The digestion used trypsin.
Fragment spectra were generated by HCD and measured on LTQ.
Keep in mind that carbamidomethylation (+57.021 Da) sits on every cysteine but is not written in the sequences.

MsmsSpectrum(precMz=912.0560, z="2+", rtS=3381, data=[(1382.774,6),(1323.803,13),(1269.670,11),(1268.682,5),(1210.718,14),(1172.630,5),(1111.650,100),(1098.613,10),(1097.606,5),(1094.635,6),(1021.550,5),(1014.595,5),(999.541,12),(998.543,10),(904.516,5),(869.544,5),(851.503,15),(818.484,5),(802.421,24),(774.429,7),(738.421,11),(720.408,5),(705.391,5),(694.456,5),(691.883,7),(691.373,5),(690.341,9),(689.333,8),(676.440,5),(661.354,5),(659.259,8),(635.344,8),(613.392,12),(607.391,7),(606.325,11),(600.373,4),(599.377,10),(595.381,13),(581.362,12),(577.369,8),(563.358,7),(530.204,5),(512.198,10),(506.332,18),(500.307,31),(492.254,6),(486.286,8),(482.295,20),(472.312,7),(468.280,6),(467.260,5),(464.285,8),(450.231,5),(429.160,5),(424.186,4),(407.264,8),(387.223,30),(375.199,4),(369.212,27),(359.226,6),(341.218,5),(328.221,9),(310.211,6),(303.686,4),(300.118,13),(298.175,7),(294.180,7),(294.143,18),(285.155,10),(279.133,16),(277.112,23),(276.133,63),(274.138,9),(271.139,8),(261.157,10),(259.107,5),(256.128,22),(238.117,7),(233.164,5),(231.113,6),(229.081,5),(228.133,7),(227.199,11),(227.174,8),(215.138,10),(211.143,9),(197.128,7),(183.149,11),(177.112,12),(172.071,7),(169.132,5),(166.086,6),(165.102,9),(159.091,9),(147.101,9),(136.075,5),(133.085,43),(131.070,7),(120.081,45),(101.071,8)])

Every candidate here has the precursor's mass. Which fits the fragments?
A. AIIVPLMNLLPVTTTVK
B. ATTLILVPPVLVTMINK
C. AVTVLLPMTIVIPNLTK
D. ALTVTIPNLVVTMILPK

B
Matched fragment ions of the b and y series: 0 for A, 12 for B, 1 for C and 2 for D.

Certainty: almost certain, 99%
Explained peaks: 261.157 y2 | 606.325 y5 | 705.391 y6 | 818.484 y7 | 1014.595 y9 | 1111.650 y10 | 1210.718 y11 | 1323.803 y12 | 274.138 b3 | 387.223 b4 | 500.307 b5 | 613.392 b6 | 1094.635 y10-17 | 256.128 b3-18 | 369.212 b4-18 | 482.295 b5-18 | 595.381 b6-18 | 694.456 b7-18 | 359.226 a4 | 472.312 a5 | 294.180 internal-VPP | 310.211 internal-LVP | 328.221 internal-TLI | 407.264 internal-LVPP | 506.332 internal-PPVLV